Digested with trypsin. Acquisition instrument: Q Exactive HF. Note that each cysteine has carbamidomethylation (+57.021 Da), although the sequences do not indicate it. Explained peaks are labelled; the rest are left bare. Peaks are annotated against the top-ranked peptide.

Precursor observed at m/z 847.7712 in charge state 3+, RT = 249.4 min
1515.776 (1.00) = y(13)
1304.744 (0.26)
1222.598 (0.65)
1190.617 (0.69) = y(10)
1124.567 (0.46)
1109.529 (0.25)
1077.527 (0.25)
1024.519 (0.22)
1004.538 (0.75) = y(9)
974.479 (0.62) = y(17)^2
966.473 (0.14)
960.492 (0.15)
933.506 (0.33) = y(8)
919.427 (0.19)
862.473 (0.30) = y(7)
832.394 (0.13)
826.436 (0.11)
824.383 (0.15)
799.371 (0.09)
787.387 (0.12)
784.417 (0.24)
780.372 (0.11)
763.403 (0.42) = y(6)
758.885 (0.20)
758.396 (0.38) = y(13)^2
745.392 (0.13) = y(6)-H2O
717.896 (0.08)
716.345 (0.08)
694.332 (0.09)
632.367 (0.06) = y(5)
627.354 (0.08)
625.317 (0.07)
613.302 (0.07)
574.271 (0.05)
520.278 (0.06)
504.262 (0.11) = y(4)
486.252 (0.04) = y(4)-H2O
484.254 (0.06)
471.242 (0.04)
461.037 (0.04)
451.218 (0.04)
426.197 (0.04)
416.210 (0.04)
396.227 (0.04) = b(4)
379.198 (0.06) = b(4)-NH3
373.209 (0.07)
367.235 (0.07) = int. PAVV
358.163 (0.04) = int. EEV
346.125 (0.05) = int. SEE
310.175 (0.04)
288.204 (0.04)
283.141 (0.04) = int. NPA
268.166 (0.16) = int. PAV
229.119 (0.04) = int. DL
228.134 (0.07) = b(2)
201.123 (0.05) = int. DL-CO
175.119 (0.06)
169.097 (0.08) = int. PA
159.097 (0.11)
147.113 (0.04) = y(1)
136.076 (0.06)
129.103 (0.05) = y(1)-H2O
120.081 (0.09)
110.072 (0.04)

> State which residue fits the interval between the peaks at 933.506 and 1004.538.
Gap: 71.032 | Match: alanine (A) | Residue mass: 71.037

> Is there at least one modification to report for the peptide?
Nope.

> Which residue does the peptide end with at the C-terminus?
Lysine, symbol K.

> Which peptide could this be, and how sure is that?
LNPAVVSEESPDLWAAVMKEEVK, probability 99%

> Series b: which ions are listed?
b2 and b4.

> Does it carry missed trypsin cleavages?
Missed sites: 1, after K19.

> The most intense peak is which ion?
m/z 1515.776 is due to y(13), that is, the last 13 residues (PDLWAAVMKEEVK), charge 1+.